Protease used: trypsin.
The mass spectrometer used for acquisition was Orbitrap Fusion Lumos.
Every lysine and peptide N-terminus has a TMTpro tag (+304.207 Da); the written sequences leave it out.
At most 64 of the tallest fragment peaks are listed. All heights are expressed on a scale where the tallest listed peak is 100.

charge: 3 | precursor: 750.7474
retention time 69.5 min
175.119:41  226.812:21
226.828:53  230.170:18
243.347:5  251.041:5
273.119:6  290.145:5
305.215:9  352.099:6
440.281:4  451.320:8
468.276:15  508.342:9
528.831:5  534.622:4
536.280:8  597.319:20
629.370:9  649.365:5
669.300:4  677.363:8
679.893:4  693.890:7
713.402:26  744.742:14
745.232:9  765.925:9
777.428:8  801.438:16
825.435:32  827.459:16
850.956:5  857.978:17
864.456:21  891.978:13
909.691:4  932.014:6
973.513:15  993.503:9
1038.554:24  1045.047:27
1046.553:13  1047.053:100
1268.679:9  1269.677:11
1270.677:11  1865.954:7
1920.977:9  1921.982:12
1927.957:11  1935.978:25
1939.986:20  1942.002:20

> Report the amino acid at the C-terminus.
Arginine [R].

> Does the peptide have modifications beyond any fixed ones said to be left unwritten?
None to report.

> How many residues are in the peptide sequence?
14 residues.

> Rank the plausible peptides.
#1 YEIDKESGALFVDR [99%]

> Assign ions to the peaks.
175.119 y1 | 290.145 y2 | 536.280 y4 | 649.365 y5 | 777.428 y7 | 864.456 y8 | 993.503 y9 | 713.402 y10(2+) | 827.459 y12(2+) | 891.978 y13(2+) | 468.276 b1 | 597.319 b2 | 825.435 b4 | 629.370 b5(2+) | 693.890 b6(2+) | 765.925 b8(2+) | 801.438 b9(2+) | 857.978 b10(2+) | 1038.554 b13(2+) | 273.119 y2-NH3 | 440.281 a1 | 744.742 parent-H2O(3+) | 305.215 cleaved tag

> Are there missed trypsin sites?
The enzyme failed to cut after K5, giving a count of 1.